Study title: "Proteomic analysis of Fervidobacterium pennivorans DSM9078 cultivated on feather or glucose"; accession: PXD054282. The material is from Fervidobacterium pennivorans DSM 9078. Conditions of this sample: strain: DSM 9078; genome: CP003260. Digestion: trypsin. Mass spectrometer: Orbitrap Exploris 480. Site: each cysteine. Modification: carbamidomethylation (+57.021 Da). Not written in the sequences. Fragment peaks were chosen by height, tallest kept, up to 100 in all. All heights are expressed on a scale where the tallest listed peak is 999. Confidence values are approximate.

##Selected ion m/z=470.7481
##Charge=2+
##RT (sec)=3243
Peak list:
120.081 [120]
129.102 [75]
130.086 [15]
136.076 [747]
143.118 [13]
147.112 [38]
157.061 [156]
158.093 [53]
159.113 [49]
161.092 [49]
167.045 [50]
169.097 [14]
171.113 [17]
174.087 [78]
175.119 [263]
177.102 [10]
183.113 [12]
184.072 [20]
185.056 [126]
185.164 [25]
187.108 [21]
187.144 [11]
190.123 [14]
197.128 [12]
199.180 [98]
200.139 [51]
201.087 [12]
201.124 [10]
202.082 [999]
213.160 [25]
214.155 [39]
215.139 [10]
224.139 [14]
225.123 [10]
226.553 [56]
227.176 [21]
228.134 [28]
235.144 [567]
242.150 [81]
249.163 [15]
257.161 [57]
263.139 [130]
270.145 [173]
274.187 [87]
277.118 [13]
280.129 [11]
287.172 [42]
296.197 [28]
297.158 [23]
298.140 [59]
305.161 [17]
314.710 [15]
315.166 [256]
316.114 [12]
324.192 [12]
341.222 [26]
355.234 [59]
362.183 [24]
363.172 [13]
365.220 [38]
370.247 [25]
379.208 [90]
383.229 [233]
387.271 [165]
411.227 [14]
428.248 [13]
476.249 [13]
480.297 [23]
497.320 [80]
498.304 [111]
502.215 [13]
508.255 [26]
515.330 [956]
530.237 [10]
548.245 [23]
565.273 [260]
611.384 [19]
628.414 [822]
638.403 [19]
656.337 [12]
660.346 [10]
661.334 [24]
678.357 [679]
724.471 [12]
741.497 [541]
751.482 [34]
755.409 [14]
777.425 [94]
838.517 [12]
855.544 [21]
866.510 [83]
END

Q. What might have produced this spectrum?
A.
1. YVLGEGFR | firm

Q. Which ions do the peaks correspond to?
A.
175.119 y1 +R
379.208 y3 +GF
508.255 y4 +E
565.273 y5 +G
678.357 y6 +L
777.425 y7 +V
263.139 b2 +YV
158.093 y1-NH3
305.161 y2-NH3
362.183 y3-NH3
548.245 y5-NH3
660.346 y6-H2O
661.334 y6-NH3
235.144 a2
120.081 imm. F
136.076 imm. Y

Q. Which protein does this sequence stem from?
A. DUF2179 domain-containing protein (Ferpe_0217, H9UA25), residues 281 to 288.